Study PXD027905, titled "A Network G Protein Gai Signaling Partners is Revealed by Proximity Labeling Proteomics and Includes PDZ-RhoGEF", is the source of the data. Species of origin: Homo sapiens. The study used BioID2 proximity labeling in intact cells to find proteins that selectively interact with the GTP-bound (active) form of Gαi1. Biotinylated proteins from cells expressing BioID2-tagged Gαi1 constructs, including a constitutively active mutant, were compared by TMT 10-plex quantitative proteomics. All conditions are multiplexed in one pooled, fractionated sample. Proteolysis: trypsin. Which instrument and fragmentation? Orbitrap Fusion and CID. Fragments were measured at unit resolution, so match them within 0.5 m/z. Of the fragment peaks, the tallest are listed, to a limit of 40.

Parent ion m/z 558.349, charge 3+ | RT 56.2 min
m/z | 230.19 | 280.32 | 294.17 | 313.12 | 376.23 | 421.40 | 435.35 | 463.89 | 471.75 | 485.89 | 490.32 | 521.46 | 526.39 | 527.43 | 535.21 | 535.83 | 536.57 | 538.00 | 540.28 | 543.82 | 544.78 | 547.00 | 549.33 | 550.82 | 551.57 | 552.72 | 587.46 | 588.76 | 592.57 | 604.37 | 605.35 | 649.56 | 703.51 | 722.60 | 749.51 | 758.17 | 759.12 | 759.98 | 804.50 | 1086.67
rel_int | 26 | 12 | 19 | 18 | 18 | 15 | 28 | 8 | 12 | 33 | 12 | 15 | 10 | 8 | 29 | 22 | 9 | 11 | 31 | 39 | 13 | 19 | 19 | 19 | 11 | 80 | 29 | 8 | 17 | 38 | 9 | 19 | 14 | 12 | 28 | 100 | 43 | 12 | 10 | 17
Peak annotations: 376.23 -> y1 | 490.32 -> y2 | 604.37 -> y3 | 703.51 -> y4 | 804.50 -> y5 | 1086.67 -> y8 | 543.82 -> y8++ | 587.46 -> b1 | 435.35 -> b4++ | 485.89 -> b5++ | 592.57 -> b7++ | 649.56 -> b8++ | 526.39 -> b6-H2O++ | 552.72 -> parent-H2O+++ | 605.35 -> y3 isotope
Sequence: (tmt)-K(tmt)PGQTVNNK(tmt)
Match probability: 99%
Calculated mass: 1672.0240 Da
Explained intensity: 42%
Bonds covered: 6 of 8
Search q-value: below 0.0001
Protein: Enhancer of polycomb homolog 2 (EPC2, Q52LR7)
Residues: 547-555
Organism: Homo sapiens
Order not shown by the fragments: P2-Q4